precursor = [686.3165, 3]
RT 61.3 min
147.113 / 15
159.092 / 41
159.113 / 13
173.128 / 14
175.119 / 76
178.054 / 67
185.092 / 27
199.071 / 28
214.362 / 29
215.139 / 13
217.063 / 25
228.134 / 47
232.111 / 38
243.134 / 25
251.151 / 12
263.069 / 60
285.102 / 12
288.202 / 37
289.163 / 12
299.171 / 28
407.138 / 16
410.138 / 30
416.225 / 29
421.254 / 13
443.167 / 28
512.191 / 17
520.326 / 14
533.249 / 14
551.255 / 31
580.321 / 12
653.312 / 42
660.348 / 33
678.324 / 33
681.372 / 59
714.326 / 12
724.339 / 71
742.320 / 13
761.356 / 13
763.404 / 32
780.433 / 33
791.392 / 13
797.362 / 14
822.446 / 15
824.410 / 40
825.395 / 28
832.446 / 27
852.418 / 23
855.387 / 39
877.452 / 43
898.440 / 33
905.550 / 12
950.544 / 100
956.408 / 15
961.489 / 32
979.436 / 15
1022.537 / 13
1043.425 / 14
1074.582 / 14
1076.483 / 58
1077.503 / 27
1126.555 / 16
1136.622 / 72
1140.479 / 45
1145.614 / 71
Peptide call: M[Oxidation]DFGGMEHWGLVTYNRK (almost certain)
Elemental formula: C91H133N25O26S2
Matched intensity: 27%
Bond coverage: 8 of 16
Organism: Dreissena polymorpha
Measured neutral mass: 2055.928 Da
Peak identities:
y1 147.11
Imm-W 159.09
b2-CH4SO 199.07
b2 263.07
b3 410.14
y4 580.32
y5 681.37
y6-NH3 763.40
y6 780.43
y14++ 824.41
y8 950.54
y9 1136.62

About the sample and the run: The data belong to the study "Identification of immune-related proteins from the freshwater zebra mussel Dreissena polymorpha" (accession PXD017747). Sample source (organism): Dreissena polymorpha. The peptides result from digestion with trypsin. Acquisition instrument: Q Exactive HF.